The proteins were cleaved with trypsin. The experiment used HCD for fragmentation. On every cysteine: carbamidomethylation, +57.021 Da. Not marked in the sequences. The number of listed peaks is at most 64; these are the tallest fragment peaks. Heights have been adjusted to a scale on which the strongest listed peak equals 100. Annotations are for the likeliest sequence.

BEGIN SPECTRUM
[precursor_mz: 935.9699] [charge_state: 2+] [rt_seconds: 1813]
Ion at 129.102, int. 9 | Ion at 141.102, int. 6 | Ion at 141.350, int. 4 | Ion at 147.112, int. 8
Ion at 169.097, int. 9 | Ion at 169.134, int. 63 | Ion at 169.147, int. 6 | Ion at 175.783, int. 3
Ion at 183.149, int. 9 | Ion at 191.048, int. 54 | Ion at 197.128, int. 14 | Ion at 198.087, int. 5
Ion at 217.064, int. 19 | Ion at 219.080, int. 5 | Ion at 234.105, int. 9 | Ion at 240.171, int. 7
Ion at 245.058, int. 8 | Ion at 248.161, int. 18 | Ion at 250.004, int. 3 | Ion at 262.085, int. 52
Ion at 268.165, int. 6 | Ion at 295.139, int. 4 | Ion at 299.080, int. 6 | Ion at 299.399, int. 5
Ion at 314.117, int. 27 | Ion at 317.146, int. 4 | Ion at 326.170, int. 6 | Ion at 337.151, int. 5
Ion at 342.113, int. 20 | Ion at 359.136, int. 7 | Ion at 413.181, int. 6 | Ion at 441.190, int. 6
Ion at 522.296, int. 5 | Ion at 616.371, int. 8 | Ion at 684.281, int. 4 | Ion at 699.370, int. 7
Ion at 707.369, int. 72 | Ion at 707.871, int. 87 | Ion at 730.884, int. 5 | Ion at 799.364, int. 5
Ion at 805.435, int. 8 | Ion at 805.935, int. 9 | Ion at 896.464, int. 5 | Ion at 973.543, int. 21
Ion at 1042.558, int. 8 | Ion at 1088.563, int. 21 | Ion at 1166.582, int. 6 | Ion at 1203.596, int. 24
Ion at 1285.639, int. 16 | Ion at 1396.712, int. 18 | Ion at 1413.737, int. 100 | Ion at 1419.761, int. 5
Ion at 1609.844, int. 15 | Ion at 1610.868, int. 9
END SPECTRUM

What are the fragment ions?
| m/z | ion |
|---|---|
| 147.112 | y1 |
| 248.161 | y2 |
| 616.371 | y6 |
| 973.543 | y9 |
| 1088.563 | y10 |
| 1203.596 | y11 |
| 1413.737 | y13 |
| 707.369 | y13^2 |
| 1609.844 | y15 |
| 805.435 | y15^2 |
| 191.048 | b1 |
| 262.085 | b2 |
| 359.136 | b3 |
| 129.102 | y1-H2O |
| 1396.712 | y13-NH3 |
| 198.087 | b2-CH4SO |
| 295.139 | b3-CH4SO |
| 141.102 | int. AP-CO |
| 169.097 | int. AP |
| 169.134 | int. PV-CO |
| 197.128 | int. PV |
| 268.165 | int. APV |
| 326.170 | int. PLD |
| 707.871 | y13^2 13C |
| 805.935 | y15^2 13C |

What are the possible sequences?
- [Carbamyl]-M[Oxidation]APVPLDDSNRPASLTK - almost certain

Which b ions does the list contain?
b1, b2 and b3.